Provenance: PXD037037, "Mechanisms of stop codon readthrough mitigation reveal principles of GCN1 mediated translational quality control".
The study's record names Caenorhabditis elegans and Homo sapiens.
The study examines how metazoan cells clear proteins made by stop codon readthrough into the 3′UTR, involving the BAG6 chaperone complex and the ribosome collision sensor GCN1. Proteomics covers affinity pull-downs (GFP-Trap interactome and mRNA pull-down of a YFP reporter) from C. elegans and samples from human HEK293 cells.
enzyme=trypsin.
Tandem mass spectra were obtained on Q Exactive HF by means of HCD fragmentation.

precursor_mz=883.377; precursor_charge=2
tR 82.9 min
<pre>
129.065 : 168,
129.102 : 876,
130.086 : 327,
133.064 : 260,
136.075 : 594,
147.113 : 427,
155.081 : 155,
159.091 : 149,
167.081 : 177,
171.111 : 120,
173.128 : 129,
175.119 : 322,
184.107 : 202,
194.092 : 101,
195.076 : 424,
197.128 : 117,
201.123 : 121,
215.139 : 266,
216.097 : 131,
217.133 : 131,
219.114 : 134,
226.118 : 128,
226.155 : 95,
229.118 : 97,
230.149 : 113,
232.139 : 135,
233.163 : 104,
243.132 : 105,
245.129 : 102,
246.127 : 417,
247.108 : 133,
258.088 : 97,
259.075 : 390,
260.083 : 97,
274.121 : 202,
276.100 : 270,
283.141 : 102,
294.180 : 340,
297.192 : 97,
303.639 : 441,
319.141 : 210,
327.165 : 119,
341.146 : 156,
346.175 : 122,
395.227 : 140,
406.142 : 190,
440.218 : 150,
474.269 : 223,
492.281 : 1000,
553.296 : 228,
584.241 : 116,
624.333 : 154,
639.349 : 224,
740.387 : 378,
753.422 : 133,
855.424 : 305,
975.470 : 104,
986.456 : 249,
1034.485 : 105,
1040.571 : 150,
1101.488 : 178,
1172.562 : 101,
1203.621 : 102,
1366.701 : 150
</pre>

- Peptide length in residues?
  The peptide has 15 residues.

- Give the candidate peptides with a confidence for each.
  {"QM(+15.99)FGNADMN(+0.98)TFPTFK": "confident"}

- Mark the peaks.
  y1-H2O	129.10
y1-NH3	130.09
y1	147.11
b2-H2O	258.09
b2-NH3	259.08
b2	276.10
y2	294.18
FGN internal	319.14
TFP internal	346.18
y3	395.23
b3-NH3	406.14
y4-H2O	474.27
y4	492.28
y5	639.35
y7	855.42
y8	986.46
y9	1101.49

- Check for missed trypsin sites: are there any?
  It has none.

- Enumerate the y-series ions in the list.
  y1, y2, y3, y4, y5, y7, y8 and y9.

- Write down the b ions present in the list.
  b2.